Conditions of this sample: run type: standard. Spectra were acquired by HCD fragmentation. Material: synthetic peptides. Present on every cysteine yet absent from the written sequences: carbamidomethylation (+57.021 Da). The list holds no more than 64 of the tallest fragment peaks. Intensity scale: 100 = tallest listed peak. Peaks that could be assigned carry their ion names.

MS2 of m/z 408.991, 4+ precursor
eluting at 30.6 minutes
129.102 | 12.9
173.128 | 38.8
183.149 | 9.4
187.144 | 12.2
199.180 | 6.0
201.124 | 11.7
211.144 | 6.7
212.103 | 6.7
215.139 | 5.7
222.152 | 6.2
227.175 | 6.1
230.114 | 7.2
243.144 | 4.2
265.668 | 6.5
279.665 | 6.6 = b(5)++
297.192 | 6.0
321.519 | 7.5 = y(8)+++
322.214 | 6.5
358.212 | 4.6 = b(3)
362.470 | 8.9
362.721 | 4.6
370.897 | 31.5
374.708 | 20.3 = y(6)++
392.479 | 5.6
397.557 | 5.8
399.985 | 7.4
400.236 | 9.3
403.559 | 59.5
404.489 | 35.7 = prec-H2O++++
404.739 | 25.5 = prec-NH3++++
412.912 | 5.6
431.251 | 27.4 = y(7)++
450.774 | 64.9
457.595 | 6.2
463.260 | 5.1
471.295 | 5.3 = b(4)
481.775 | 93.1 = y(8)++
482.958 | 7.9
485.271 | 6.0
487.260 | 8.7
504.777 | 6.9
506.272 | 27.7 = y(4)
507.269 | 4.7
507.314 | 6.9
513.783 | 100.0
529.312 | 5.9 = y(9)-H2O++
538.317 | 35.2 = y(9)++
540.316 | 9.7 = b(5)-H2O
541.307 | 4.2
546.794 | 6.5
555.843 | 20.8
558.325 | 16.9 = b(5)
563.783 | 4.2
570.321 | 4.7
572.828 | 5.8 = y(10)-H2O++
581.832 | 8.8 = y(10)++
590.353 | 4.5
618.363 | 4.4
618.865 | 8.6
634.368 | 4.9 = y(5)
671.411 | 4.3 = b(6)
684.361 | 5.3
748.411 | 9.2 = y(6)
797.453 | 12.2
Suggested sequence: TKQLSLTINKPSFR, probability 99%
Elemental formula: C73H125N21O21
Share of listed intensity explained: 38%
Bonds covered: 8 of 13